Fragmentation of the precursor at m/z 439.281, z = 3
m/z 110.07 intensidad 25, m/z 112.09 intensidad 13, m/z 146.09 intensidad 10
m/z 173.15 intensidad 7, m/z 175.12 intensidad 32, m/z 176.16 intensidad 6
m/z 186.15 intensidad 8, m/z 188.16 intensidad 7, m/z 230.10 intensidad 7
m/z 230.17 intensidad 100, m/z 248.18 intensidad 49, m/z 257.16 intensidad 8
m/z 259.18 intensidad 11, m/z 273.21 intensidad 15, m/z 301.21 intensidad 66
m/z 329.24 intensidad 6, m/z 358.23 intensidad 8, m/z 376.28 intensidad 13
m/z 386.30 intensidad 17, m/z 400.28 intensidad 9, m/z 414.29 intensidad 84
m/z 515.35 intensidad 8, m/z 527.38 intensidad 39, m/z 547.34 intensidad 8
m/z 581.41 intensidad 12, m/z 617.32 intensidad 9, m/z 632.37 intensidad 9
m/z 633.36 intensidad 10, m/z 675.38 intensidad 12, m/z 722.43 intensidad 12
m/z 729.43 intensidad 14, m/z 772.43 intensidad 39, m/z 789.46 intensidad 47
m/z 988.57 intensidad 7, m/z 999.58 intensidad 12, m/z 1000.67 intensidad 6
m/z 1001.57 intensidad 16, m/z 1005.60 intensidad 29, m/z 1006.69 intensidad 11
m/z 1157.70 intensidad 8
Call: (tmt)-ALIPC(cam)K(tmt)R
Match confidence: 95%
Other possibilities: nothing close
Modified residues: a TMT 6/10/11-plex tag on the N-terminus, carbamidomethylation on C5 and a TMT 6/10/11-plex tag on K6; Theoretical neutral mass: 1314.8212 Da; Intensity explained: 58%; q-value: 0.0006; Source protein: Mammalian ependymin-related protein 1 (EPDR1, Q9UM22); Protein positions: 84-90; Neutral mass: 1314.821 Da; Residues the ladder does not order: P4-K6
Assignments: 112.09 Imm-R-17, 175.12 y1, 230.17 whole tag, 273.21 a1, 301.21 b1, 386.30 a2, 414.29 b2, 515.35 y2-17, 527.38 b3, 675.38 y3-17, 772.43 y4-17, 789.46 y4

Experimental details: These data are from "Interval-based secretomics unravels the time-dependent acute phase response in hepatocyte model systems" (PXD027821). Source species: Homo sapiens. The sample: material: secretome (cell culture supernatant). The peptides result from digestion with trypsin. MS/MS acquired on Q Exactive.